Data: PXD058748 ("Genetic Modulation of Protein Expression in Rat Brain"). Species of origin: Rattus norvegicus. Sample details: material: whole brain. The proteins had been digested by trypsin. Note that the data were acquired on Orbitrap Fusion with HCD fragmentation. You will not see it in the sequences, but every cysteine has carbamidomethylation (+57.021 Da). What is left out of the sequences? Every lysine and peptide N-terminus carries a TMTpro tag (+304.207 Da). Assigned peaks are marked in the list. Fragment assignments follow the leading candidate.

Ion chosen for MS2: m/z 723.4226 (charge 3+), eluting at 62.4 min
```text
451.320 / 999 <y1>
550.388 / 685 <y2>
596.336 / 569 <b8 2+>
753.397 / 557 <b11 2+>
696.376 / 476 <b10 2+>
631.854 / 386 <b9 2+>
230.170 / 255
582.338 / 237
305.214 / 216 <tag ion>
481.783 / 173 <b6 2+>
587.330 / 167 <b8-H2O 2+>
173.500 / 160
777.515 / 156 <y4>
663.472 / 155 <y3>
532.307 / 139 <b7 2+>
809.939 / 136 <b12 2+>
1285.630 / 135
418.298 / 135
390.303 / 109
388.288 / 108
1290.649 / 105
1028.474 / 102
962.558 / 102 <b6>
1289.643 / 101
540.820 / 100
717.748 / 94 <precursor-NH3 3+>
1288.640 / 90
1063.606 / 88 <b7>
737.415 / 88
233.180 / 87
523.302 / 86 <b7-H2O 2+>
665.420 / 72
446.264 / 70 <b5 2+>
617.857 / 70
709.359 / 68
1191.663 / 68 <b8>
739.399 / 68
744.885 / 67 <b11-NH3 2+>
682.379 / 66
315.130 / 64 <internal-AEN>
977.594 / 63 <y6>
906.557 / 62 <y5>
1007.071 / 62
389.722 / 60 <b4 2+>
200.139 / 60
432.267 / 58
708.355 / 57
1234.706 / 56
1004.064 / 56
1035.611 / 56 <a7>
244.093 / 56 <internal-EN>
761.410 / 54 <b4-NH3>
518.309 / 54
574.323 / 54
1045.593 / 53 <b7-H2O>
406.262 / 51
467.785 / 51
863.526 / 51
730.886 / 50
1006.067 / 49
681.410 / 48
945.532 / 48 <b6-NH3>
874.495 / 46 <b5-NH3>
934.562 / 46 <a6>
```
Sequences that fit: {"RTESIATQAENLVK": "secure, 99%"}
Elemental formula: C81[13C]14H164N22[15N]4O30
Calculated mass: 2167.2458 Da
Mass error: +0.1 ppm
Backbone bonds with an ion: 10 of 13
Order not shown by the fragments: R1-S4